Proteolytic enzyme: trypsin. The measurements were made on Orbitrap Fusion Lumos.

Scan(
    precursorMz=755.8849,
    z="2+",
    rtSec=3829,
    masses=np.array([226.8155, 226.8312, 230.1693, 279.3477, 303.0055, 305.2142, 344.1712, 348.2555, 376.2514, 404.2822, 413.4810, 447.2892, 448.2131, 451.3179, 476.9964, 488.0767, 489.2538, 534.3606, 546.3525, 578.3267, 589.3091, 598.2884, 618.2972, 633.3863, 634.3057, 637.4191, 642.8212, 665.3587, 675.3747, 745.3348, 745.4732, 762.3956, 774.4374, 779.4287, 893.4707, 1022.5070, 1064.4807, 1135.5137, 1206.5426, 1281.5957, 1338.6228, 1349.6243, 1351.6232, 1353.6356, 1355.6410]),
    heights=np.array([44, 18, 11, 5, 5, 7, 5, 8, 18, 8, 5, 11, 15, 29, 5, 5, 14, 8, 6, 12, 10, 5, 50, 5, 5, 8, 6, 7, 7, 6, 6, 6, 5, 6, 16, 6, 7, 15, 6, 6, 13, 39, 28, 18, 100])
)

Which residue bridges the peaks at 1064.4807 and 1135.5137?
The gap comes to 71.0330. The residue that fits is alanine (A), residue mass 71.0371.

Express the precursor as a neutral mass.
By the relation M = (m/z − 1.00728) × 2, M is 1509.755 Da.

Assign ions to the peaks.
cleaved tag: 305.2142
y2-NH3: 344.1712
a1: 348.2555
b1: 376.2514
b2: 447.2892
y3: 489.2538
b3: 578.3267
y4: 618.2972
b4: 665.3587
b6: 893.4707
b7: 1022.5070
y8: 1064.4807
y9: 1135.5137

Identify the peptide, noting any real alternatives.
{"(+304.21)-AAMSLDEQWR": 0.99}

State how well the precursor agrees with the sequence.
The error is -1.2 ppm relative to the theoretical m/z of 755.8858.

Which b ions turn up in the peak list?
b1, b2, b3, b4, b6 and b7.

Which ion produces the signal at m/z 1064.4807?
That peak, m/z 1064.4807, is y8: the last 8 residues (MSLDEQWR), charge 1+.

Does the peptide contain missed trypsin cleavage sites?
Missed cleavages: none.